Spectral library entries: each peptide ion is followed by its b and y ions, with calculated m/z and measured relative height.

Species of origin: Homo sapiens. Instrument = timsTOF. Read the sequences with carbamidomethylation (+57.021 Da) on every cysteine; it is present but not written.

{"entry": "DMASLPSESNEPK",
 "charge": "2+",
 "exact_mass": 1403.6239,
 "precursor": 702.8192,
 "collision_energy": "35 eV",
 "ions": [[244.166,0.085,"y2"],[247.075,0.344,"b2"],[318.112,0.144,"b3"],[373.208,0.189,"y3"],[405.144,0.624,"b4"],[487.251,0.233,"y4"],[518.228,0.116,"b5"],[574.283,0.178,"y5"],[615.281,0.176,"b6"],[702.313,0.113,"b7"],[703.326,0.151,"y6"],[790.358,0.100,"y7"],[887.411,1.000,"y8"],[918.387,0.129,"b9"],[1000.495,0.156,"y9"],[1087.527,0.202,"y10"],[1158.564,0.095,"y11"]]}

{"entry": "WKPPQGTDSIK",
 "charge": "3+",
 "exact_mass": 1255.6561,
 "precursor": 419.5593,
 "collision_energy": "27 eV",
 "ions": [[255.147,0.191,"b4++"],[315.182,0.117,"b2"],[347.229,0.371,"y3"],[423.222,0.247,"y8++"],[462.256,0.297,"y4"],[471.748,0.467,"y9++"],[499.241,0.219,"b9++"],[535.796,0.265,"y10++"],[563.304,0.357,"y5"],[620.325,1.000,"y6"],[637.346,0.156,"b5"],[748.384,0.424,"y7"],[845.436,0.367,"y8"],[910.442,0.194,"b8"],[942.489,0.272,"y9"]]}

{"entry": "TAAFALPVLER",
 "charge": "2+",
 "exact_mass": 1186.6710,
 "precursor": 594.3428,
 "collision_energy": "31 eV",
 "ions": [[244.129,0.194,"b3"],[391.198,0.104,"b4"],[417.246,0.158,"y3"],[462.235,0.253,"b5"],[516.314,0.170,"y4"],[575.319,0.148,"b6"],[613.367,1.000,"y5"],[672.372,0.130,"b7"],[726.451,0.712,"y6"],[797.488,0.771,"y7"],[944.556,0.234,"y8"],[1013.567,0.128,"b10"],[1015.594,0.317,"y9"],[1086.631,0.088,"y10"]]}

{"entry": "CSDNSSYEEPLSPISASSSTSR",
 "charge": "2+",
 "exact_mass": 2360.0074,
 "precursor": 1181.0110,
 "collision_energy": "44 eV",
 "ions": [[363.097,0.812,"b3"],[651.204,0.541,"b6"],[695.332,0.574,"y7"],[782.364,0.475,"y8"],[814.267,1.000,"b7"],[895.448,0.820,"y9"],[943.310,0.738,"b8"],[992.501,0.287,"y10"],[1072.352,0.402,"b9"],[1079.533,0.344,"y11"],[1369.521,0.303,"b12"],[1547.755,0.541,"y15"]]}

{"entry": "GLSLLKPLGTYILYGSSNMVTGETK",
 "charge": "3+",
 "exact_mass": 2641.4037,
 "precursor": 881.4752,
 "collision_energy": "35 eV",
 "ions": [[248.160,0.154,"y2"],[371.229,0.447,"b4"],[377.203,0.134,"y3"],[434.225,0.276,"y4"],[440.216,0.248,"y8++"],[484.313,0.321,"b5"],[535.272,0.435,"y5"],[555.758,0.500,"y11++"],[572.342,0.679,"b11++"],[612.408,0.268,"b6"],[628.884,0.614,"b12++"],[634.341,0.382,"y6"],[637.290,0.321,"y12++"],[685.426,0.589,"b13++"],[693.832,0.488,"y13++"],[709.461,0.134,"b7"],[750.374,0.541,"y14++"],[765.381,0.561,"y7"],[766.958,0.654,"b14++"],[795.469,1.000,"b15++"],[822.545,0.390,"b8"],[831.906,0.463,"y15++"],[838.985,0.708,"b16++"],[879.424,0.329,"y8"],[879.566,0.219,"b9"],[882.430,0.935,"y16++"],[882.501,0.451,"b17++"],[966.456,0.553,"y9"],[967.482,0.126,"y18++"],[980.614,0.350,"b10"],[1005.042,0.342,"b19++"],[1053.488,0.293,"y10"],[1054.577,0.289,"b20++"],[1080.056,0.313,"y20++"],[1105.100,0.297,"b21++"],[1110.510,0.443,"y11"],[1133.611,0.264,"b22++"],[1136.598,0.321,"y21++"],[1143.677,0.228,"b11"],[1193.140,0.345,"y22++"],[1198.133,0.207,"b23++"],[1236.656,0.256,"y23++"],[1248.656,0.142,"b24++"],[1256.761,0.199,"b12"],[1273.573,0.122,"y12"],[1369.845,0.382,"b13"],[1386.657,0.285,"y13"]]}

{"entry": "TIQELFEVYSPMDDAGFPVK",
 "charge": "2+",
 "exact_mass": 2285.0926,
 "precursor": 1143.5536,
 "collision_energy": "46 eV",
 "ions": [[246.181,1.000,"y2"],[343.234,0.811,"y3"],[472.240,0.293,"b4"],[585.324,0.328,"b5"],[861.435,0.578,"b7"],[960.504,0.319,"b8"],[979.455,0.845,"y9"],[1076.508,0.414,"y10"],[1123.567,0.759,"b9"],[1163.540,0.905,"y11"],[1210.599,0.517,"b10"],[1326.604,0.319,"y12"],[1425.672,0.604,"y13"],[1438.692,0.345,"b12"]]}

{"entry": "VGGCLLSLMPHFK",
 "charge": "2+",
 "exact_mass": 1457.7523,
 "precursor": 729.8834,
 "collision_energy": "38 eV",
 "ions": [[214.119,0.115,"b3"],[294.181,0.184,"y2"],[374.149,0.161,"b4"],[431.240,0.277,"y3"],[487.233,0.098,"b5"],[528.293,1.000,"y4"],[600.317,0.182,"b6"],[659.333,0.432,"y5"],[687.349,0.059,"b7"],[772.417,0.191,"y6"],[800.433,0.075,"b8"],[859.449,0.537,"y7"],[931.474,0.099,"b9"],[972.534,0.696,"y8"],[1085.618,0.149,"y9"],[1165.586,0.103,"b11"],[1245.648,0.080,"y10"],[1302.670,0.086,"y11"],[1359.691,0.103,"y12"]]}

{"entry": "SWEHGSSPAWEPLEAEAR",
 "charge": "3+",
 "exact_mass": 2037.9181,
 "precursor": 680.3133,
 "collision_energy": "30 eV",
 "ions": [[246.156,0.084,"y2"],[274.119,0.069,"b2"],[288.143,0.114,"y5++"],[344.685,0.074,"y6++"],[375.199,0.141,"y3"],[393.211,0.831,"y7++"],[403.161,0.028,"b3"],[434.683,0.134,"b8++"],[446.236,0.170,"y4"],[457.733,0.175,"y8++"],[470.201,0.139,"b9++"],[540.220,0.077,"b4"],[550.772,0.132,"y9++"],[563.241,0.182,"b10++"],[575.278,0.124,"y5"],[597.242,0.066,"b5"],[627.762,0.245,"b11++"],[634.817,0.175,"y11++"],[678.333,0.067,"y12++"],[684.274,0.057,"b6"],[688.362,0.250,"y6"],[771.306,0.082,"b7"],[785.415,1.000,"y7"],[797.352,0.042,"b14++"],[818.889,0.155,"y15++"],[868.358,0.044,"b8"],[914.458,0.134,"y8"],[939.396,0.188,"b9"],[1100.537,0.048,"y9"],[1125.475,0.060,"b10"],[1171.574,0.058,"y10"],[1254.517,0.162,"b11"]]}

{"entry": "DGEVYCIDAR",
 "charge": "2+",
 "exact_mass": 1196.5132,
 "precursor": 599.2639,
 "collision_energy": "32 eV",
 "ions": [[246.156,0.213,"y2"],[302.098,0.190,"b3"],[361.183,0.224,"y3"],[401.167,0.304,"b4"],[474.267,0.136,"y4"],[634.298,0.540,"y5"],[724.261,0.210,"b6"],[797.361,1.000,"y6"],[896.429,0.278,"y7"],[952.372,0.259,"b8"],[1025.472,0.142,"y8"]]}